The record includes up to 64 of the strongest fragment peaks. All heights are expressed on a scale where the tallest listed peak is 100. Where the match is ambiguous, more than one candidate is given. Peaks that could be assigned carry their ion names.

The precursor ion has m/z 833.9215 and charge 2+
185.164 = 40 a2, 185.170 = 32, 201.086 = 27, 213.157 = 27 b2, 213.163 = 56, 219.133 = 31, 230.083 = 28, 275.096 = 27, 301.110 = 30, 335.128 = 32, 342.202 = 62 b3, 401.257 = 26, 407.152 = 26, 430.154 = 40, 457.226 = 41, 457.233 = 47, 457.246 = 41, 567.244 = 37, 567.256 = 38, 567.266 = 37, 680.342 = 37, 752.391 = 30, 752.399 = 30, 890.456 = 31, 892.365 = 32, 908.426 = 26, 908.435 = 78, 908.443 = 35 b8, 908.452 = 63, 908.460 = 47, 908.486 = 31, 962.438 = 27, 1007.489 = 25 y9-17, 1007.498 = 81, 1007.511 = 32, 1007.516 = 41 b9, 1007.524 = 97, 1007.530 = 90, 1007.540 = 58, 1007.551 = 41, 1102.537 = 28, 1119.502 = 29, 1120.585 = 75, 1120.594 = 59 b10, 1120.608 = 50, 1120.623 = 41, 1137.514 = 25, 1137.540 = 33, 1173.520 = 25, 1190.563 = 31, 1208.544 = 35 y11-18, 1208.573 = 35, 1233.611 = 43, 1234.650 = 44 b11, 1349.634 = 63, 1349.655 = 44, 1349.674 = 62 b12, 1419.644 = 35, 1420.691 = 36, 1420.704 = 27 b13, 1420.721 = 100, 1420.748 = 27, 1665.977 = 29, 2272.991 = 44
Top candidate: VLEVSDHQVLNDAEV
Match confidence: 0.99
Mods: none
Calculated monoisotopic mass: 1665.8210 Da
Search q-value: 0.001
From protein: C-X-C chemokine receptor type 3 (CXCR3, P49682)
Observed mass: 1665.828 Da
Order not fixed by the main ion series: V1-L2, V4-Q8, E14-V15

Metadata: In terms of species, the sample is from Homo sapiens. Recorded for this sample: run type: fraction series; strain: IHW09084; material: HLA-homozygous B lymphoblastoid cells; medium: RPMI with 15% fetal bovine serum and sodium pyruvate; extract: HLA-DQ-bound peptides (SPVL3 antibody affinity eluate); fraction: RP-HPLC fraction 20. Take into account that no protease digestion was applied to these peptides. Data were collected on TripleTOF 5600.